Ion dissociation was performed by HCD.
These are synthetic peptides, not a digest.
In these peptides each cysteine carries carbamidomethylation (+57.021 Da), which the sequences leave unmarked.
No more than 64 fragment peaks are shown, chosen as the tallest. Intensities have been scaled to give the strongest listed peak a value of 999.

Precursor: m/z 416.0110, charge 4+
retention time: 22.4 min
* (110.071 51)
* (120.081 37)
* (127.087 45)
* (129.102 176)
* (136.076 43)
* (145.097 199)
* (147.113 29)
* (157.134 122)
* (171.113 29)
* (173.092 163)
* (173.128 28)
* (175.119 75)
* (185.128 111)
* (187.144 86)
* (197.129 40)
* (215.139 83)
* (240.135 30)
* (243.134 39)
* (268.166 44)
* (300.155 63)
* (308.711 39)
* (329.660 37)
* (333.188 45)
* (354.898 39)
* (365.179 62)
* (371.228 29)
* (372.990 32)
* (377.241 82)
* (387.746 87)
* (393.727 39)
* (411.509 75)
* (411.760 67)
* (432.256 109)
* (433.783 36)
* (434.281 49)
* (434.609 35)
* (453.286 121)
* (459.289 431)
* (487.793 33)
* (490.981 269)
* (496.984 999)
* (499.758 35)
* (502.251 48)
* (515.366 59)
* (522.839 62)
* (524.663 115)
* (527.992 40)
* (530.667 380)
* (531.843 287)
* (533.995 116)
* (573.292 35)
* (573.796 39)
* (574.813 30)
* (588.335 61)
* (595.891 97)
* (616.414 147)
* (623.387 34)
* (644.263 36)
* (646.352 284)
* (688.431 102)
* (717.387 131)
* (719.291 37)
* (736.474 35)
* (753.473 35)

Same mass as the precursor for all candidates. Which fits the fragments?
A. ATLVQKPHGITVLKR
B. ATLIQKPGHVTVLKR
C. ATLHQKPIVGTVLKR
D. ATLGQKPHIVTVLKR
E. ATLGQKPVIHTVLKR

Choice E (ATLGQKPVIHTVLKR). b and y ions matched: 9 for A, 9 for B, 9 for C, 12 for D and 15 for E.

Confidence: 0.99
Matched peaks:
- 110.071: imm H
- 145.097: a2
- 171.113: internal LG
- 173.092: b2
- 175.119: y1
- 187.144: internal TL-CO
- 197.129: internal PV
- 215.139: internal TL
- 268.166: b3-H2O
- 308.711: y5++
- 354.898: y9+++
- 372.990: y13++++
- 377.241: y6++
- 411.509: p-H2O++++
- 411.760: p-H2O++++ isotope
- 433.783: y7++
- 453.286: internal QKPV
- 459.289: y12+++
- 496.984: y13+++
- 515.366: y4
- 522.839: y9-H2O++
- 530.667: y14+++
- 531.843: y9++
- 595.891: y10++
- 616.414: y5
- 688.431: y12++
- 753.473: y6